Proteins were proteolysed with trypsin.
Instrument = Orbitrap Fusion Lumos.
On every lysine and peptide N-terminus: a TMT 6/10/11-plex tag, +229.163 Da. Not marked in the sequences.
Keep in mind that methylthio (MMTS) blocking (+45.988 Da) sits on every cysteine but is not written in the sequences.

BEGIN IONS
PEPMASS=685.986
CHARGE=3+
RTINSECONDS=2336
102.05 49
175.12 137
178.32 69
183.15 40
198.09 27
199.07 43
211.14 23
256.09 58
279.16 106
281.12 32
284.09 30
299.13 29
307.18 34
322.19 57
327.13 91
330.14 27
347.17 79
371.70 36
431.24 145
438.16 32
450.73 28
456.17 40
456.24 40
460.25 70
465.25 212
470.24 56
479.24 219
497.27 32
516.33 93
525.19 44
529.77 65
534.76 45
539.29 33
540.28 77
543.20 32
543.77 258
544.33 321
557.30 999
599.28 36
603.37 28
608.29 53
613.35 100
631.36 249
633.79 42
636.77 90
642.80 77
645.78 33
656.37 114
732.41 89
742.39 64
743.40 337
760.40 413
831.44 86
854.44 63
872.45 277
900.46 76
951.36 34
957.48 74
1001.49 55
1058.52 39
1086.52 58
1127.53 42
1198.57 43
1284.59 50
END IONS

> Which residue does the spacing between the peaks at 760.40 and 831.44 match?
The step is 71.04; alanine (A) has residue mass 71.04 and matches it.

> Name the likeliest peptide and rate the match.
GGSISEAS(ph)GEESVPLGDR (secure)

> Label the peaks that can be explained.
y5 at 557.30; b6 at 760.40; y7 at 743.40; b4 at 544.33; y8 at 872.45; b5 at 631.36; b3 at 431.24; y1 at 175.12; y6 at 656.37; y5++ at 279.16; b5-H2O at 613.35; a4 at 516.33; a6 at 732.41; b7 at 831.44; y3 at 347.17; y5-NH3 at 540.28; b8-H3PO4 at 900.46; b9-H3PO4 at 957.48; y4 at 460.25; b6-H2O at 742.39; y8-H2O at 854.44; b10-H3PO4 at 1086.52; y9 at 1001.49; imm(E) at 102.05; y12-H3PO4 at 1198.57; y11-H3PO4 at 1127.53; internal-PL-CO at 183.15; y10 at 1058.52; y5-H2O at 539.29; a5 at 603.37; y3-NH3 at 330.14; internal-PL at 211.14

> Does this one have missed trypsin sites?
None present.

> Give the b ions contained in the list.
b3, b4, b5, b6 and b7.